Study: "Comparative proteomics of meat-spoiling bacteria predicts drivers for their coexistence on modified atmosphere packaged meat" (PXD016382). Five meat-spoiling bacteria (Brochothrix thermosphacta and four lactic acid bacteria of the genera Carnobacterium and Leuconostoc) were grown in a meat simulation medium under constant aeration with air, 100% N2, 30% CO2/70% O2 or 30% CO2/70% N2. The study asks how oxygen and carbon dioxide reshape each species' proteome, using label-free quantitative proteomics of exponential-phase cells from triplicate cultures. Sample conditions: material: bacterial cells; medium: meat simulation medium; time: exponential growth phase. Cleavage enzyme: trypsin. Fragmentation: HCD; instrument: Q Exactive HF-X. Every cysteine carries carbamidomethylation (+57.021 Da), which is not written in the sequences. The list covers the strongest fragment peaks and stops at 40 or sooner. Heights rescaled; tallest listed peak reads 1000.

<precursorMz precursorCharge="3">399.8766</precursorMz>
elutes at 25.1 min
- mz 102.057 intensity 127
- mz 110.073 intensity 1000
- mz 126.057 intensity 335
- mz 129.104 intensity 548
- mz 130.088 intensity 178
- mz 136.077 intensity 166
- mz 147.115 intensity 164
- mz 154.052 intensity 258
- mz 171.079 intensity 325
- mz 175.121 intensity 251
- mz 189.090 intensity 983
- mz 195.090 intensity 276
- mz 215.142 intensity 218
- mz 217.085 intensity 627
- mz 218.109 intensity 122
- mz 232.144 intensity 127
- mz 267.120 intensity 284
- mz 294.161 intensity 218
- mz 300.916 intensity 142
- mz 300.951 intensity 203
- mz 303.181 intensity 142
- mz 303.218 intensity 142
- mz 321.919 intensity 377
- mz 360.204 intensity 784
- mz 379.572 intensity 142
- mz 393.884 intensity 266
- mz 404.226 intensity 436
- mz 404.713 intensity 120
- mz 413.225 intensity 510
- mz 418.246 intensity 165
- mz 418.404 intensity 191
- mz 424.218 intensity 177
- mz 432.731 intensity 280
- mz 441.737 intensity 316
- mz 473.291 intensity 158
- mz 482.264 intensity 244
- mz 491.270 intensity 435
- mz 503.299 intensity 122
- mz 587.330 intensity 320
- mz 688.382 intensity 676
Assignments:
y1 +R: 175.121
y2 +G: 232.144
y3 +A: 303.181
y4 +G: 360.204
y5 +I: 473.291
y6 +N: 587.330
y7 +T: 688.382
y8(2+) +H: 413.225
y9(2+) +G: 441.737
y10(2+) +V: 491.270
b2 +SE: 217.085
y8-H2O(2+): 404.226
y8-NH3(2+): 404.713
y9-H2O(2+): 432.731
y10-H2O(2+): 482.264
a2: 189.090
int(GH): 195.090
int(VGH): 294.161
Imm-E: 102.057
Imm-H: 110.073
Likeliest peptide: SEVGHTNIGAGR
Estimated probability: 0.99
Modified residues: none
Error: +15.1 ppm
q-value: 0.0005